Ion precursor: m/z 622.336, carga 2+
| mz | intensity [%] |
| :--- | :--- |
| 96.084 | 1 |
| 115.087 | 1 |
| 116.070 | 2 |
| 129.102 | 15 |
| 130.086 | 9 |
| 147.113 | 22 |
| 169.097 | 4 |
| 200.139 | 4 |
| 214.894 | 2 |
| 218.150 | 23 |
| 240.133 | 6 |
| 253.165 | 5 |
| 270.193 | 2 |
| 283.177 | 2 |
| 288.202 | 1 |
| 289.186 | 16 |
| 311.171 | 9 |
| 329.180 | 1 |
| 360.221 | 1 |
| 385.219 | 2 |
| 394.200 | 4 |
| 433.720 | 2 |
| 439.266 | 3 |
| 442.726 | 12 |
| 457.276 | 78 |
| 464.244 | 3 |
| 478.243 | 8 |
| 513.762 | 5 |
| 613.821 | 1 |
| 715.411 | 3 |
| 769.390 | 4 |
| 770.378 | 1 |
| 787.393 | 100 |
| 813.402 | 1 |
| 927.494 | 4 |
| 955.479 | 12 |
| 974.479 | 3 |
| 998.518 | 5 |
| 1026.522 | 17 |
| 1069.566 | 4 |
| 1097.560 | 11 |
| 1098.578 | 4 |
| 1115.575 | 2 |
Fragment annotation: y1 at 147.113; y2 at 218.150; y3 at 289.186; y4 at 360.221; y5 at 457.276; y10 at 974.479; b2 at 270.193; b3 at 385.219; b7 at 787.393; b7 2+ at 394.200; b8 2+ at 442.726; b9 at 955.479; b9 2+ at 478.243; b10 at 1026.522; b10 2+ at 513.762; b11 at 1097.560; y1-H2O at 129.102; y1-NH3 at 130.086; y2-H2O at 200.139; b2-NH3 at 253.165; b7-H2O at 769.390; b8-H2O 2+ at 433.720; a9 at 927.494; a10 at 998.518; a11 at 1069.566; parent-NH3 2+ at 613.821; internal PA at 169.097; internal PAA at 240.133; internal PAAA at 311.171
Call: IRDVSTDPAAAK
Assignment confidence: 99%
Modified residues: none | Formula: C52H90N16O19 | Monoisotopic mass: 1242.6568 Da | Explained intensity: 94% | Measured neutral mass: 1242.657 Da | Residues the ladder does not order: I1-R2, V4-D7

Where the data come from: The sample was taken from Nasonia vitripennis. Proteins were subjected to digestion with trypsin. Instrument: Q Exactive HF.